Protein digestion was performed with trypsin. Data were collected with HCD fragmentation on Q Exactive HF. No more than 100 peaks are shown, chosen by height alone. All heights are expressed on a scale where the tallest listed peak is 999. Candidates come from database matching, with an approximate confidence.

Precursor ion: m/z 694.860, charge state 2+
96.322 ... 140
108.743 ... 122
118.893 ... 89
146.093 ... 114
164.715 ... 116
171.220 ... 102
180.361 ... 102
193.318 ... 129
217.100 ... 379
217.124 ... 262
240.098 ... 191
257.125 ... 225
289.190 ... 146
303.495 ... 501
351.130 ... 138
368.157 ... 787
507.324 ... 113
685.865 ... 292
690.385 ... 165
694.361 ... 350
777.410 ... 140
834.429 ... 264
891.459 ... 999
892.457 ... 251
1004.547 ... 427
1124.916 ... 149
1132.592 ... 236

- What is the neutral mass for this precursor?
  1387.705 Da [(m/z − 1.00728) × 2].

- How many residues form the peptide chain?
  15 residues in total.

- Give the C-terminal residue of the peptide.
  Lysine, K.

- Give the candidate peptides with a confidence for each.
  * QQQLGGSGSSVAAAK (0.99)

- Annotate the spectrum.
  240.098 (b2-NH3), 257.125 (b2), 289.190 (y3), 368.157 (b3-NH3), 685.865 (precursor-H2O^2), 690.385 (y8), 777.410 (y9), 834.429 (y10), 891.459 (y11), 892.457 (y11 iso1), 1004.547 (y12), 1132.592 (y13)

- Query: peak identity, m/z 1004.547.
  Identity of m/z 1004.547: y12 - the last 12 residues (LGGSGSSVAAAK), charge 1+.

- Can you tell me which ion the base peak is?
  The ion y11 gives the peak at m/z 891.459; it corresponds to the last 11 residues (GGSGSSVAAAK), charge 1+.

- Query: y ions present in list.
  y3, y8, y9, y10, y11, y12 and y13.

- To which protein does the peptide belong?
  CTTNBP2 N-terminal-like protein (Naus, Q8SX68), residues 366 to 380.